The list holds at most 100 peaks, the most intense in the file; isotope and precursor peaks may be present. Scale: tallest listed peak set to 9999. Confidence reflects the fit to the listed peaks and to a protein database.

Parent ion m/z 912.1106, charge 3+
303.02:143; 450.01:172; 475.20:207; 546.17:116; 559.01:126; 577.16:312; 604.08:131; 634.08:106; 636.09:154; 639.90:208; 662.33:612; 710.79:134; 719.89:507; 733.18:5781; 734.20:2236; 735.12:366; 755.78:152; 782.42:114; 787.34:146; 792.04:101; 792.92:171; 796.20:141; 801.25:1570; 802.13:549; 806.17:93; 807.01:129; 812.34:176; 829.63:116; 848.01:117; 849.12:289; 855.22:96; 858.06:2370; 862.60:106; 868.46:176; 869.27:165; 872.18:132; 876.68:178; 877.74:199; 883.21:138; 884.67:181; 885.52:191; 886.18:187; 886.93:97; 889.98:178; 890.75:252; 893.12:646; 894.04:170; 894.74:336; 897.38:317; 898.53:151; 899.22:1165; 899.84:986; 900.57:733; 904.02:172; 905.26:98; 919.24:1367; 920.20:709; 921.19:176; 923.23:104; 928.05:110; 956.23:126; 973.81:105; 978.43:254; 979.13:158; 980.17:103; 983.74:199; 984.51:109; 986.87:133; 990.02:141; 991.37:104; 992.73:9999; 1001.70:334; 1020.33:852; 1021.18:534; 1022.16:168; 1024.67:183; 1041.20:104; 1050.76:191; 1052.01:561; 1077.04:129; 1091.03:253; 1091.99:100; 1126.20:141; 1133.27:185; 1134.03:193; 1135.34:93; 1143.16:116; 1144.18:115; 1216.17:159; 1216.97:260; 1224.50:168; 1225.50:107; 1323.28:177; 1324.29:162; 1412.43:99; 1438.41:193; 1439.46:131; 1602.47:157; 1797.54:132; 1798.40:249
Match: [+229.1629]-SFLGGDSPSM[+15.9949]VDYLTWPWFQR (99%)
Calculated mass: 2733.3100 Da
Explained intensity: 63%
Source protein: Glutathione S-transferase omega-1 (Gsto1, O09131)
Organism: Mus musculus
Measured neutral mass: 2733.310 Da
Order taken from the database: S1-L3, G4-V11, P17-F19, Q20-R21
Explained peaks: 733.18 y5; 919.24 y6; 1020.33 y7; 577.16 b3; 662.33 b11^2+; 719.89 b12^2+; 801.25 b13^2+; 858.06 b14^2+; 1216.97 b19^2+; 899.22 b15-H2O^2+; 992.73 b16-H2O^2+; 734.20 y5 isotope; 920.20 y6 isotope; 1021.18 y7 isotope

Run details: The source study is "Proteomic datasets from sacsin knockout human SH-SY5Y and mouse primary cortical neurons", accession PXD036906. This one is from Mus musculus. Digested with trypsin. Fragmentation technique: CID. MS2 resolution: low (0.5 m/z tolerance).